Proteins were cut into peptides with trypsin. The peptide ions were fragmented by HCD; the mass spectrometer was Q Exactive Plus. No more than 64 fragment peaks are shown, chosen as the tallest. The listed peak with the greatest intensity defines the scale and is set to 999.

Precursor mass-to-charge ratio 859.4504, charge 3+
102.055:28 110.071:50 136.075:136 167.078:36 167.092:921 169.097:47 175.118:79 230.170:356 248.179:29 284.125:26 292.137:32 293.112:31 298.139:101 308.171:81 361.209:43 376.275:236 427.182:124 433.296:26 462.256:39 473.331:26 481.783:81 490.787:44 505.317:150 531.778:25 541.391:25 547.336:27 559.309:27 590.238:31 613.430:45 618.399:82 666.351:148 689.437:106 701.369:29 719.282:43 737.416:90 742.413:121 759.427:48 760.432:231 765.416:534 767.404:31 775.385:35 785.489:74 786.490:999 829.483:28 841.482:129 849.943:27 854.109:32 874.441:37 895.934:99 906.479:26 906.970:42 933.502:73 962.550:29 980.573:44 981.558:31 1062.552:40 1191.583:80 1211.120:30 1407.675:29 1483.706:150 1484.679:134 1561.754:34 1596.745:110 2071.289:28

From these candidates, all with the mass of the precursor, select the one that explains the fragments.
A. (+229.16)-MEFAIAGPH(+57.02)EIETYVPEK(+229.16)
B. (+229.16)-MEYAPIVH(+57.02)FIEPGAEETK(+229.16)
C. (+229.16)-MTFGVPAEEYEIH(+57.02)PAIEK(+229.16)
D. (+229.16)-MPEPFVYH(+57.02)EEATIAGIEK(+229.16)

Option: C; peptide: (+229.16)-MTFGVPAEEYEIH(+57.02)PAIEK(+229.16).

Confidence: 90%
Annotated peaks:
  786.490 y_5
  765.416 b_5
  230.170 cleaved tag
  376.275 y_1
  1483.706 b_11
  505.317 y_2
  666.351 b_4
  136.075 immonium Y
  427.182 int PAEE
  689.437 y_4
  298.139 int PAE
  895.934 b_13(2+)
  737.416 a_5
  618.399 y_3
  308.171 int IH(+57.02)
  481.783 y_6-H2O(2+)
  1191.583 b_9
  933.502 b_7
  110.071 immonium H
  169.097 int PA
  980.573 y_6
  490.787 y_6(2+)
  719.282 int PAEEYE
  361.209 b_1
  1062.552 b_8
  462.256 b_2
  292.137 int H(+57.02)P
  293.112 int EY
  962.550 y_6-H2O
  102.055 immonium E
  547.336 y_7(2+)
  906.479 y_13(2+)